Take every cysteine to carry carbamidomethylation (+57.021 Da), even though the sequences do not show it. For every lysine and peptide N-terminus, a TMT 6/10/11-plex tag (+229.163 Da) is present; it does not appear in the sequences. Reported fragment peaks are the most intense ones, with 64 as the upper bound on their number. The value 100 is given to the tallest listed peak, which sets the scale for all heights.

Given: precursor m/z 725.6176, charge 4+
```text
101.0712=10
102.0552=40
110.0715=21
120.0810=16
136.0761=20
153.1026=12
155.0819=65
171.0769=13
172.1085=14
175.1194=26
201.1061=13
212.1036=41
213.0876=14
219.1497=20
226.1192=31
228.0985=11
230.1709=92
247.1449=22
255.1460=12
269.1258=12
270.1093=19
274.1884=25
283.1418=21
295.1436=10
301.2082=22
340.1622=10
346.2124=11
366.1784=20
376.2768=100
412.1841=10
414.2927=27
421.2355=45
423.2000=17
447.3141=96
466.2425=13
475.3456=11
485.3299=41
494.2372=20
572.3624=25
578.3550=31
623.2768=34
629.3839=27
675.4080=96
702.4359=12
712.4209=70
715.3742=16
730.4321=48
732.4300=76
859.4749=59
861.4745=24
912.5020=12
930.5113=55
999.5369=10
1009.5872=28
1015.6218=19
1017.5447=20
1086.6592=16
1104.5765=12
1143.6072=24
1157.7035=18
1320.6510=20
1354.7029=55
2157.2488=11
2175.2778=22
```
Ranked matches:
- ALASGTEASSTDPGAPGGPGGAEGPMAK [confident, 99%]
Molecular formula: C116[13C]8H201N31[15N]2O44S; Monoisotopic mass: 2898.4435 Da; Bond coverage: 19 of 27; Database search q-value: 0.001; Neutral mass: 2898.441 Da; Order not fixed by the main ion series: T11-D12, P13-A15, P16-G18, P19-A22
Peak identities:
ion	m/z
y_1	376.2768
y_2	447.3141
y_3	578.3550
y_4	675.4080
y_5	732.4300
y_6	861.4745
y_10	1143.6072
y_13	1354.7029
b_1	301.2082
b_2	414.2927
b_3	485.3299
b_4	572.3624
b_5	629.3839
b_6	730.4321
b_7	859.4749
b_8	930.5113
b_9	1017.5447
b_10	1104.5765
b_12	1320.6510
b_6-18	712.4209
b_8-18	912.5020
b_9-18	999.5369
a_6	702.4359
int PG	155.0819
int PGG	212.1036
int DP	213.0876
int PGA	226.1192
int GGPG	269.1258
int DPG	270.1093
int GAPG	283.1418
int PGGPG	366.1784
int PGGAE	412.1841
int PGGPGG	423.2000
immonium E	102.0552
intact tag	230.1709

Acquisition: Biological source: Homo sapiens. Sample conditions: strain: iPSC line with NKX2-1 GFP and SFTPC tdTomato reporters; material: iPSC-derived alveolar epithelial type 2 cells; genotype: doxycycline-inducible KRAS G12D in AAVS1; extract: whole proteome; tmt mix: doxycycline vs vehicle. The digest was prepared with trypsin. Acquisition was done on Q Exactive HF-X. Multiply charged fragments may be listed at their singly charged m/z, since the data were charge-deconvoluted.